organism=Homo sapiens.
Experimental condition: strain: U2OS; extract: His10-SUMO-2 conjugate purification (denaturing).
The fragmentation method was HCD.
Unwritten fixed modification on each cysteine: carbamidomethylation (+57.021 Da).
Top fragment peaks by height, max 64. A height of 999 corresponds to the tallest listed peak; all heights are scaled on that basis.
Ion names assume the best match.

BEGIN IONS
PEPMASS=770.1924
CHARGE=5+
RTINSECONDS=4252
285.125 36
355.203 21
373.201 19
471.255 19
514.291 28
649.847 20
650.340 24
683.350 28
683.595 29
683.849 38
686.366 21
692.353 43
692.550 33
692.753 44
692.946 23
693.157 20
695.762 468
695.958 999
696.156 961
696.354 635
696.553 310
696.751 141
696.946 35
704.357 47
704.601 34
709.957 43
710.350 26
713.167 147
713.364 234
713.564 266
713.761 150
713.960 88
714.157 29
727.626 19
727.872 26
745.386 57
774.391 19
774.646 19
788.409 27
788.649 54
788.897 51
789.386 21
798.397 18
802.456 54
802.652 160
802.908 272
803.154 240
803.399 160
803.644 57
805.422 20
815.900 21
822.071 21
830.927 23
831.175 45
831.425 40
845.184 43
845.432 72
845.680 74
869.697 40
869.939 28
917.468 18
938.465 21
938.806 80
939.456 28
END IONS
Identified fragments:
745.386	y6
373.201	y6 2+
683.350	y11 2+
815.900	y13 2+
686.366	y17 3+
695.762	y33 5+
713.167	y34 5+
774.391	b17 2+
683.849	y11 2+ isotope
695.958	y33 5+ isotope
696.156	y33 5+ 2nd isotope
696.354	y33 5+ 3rd isotope
713.364	y34 5+ isotope
713.564	y34 5+ 2nd isotope
713.761	y34 5+ 3rd isotope
Proposed sequence: ERSPGLGGGEGGSHGVIQDLSILHQHVQQQPAQHHR (tentative, 60%) or none of these (tentative, 40%)
Observed mass: 3845.926 Da